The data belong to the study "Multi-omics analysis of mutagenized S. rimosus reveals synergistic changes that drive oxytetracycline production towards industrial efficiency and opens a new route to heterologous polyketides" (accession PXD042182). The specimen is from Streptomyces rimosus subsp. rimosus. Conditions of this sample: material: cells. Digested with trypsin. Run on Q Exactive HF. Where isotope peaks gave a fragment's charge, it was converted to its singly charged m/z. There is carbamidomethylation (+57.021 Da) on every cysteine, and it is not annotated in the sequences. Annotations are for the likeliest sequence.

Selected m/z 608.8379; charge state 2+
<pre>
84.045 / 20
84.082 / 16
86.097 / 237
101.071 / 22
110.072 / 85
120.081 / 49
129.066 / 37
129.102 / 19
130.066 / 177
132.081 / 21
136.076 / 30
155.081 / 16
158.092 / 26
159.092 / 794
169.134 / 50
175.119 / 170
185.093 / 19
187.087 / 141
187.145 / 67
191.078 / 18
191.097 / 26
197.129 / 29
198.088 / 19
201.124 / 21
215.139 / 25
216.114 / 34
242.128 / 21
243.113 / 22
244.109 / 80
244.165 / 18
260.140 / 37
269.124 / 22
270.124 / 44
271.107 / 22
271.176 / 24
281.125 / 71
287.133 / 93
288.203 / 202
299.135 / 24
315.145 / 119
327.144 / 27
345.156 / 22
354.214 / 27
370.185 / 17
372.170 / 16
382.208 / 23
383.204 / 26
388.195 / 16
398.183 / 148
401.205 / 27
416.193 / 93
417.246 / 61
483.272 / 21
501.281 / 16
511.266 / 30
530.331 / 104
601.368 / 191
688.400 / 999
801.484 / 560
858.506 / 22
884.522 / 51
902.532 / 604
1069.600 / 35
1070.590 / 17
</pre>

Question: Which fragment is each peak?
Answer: y1 175.12 | y2 288.20 | y3 417.25 | y4 530.33 | y5 601.37 | y6 688.40 | y7 801.48 | y8 902.53 | b2 129.07 | b3 315.15 | b4 416.19 | y1-NH3 158.09 | y2-NH3 271.18 | y8-H2O 884.52 | b4-H2O 398.18 | b5-H2O 511.27 | a2 101.07 | a4 388.20 | internal TI-CO 187.15 | internal TI-H2O 197.13 | internal IS 201.12 | internal TI 215.14 | internal GW-CO 216.11 | internal GW 244.11 | internal GWT-H2O 327.14 | internal GWT 345.16 | internal SALE 401.21 | imm. E-H2O 84.05 | imm. L/I 86.10 | imm. W 159.09

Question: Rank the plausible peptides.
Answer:
1. AGWTISALELR: confident

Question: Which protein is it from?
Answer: Nucleoside diphosphate kinase (ndkA, A0ABY3Z679), residues 30 to 40.

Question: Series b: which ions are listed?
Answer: b2, b3 and b4.

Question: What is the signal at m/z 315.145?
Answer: Identity of m/z 315.145: b3 - the first 3 residues (AGW), charge 1+.

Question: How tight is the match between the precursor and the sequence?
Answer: The theoretical m/z is 608.8379, which gives an error of +0.1 ppm.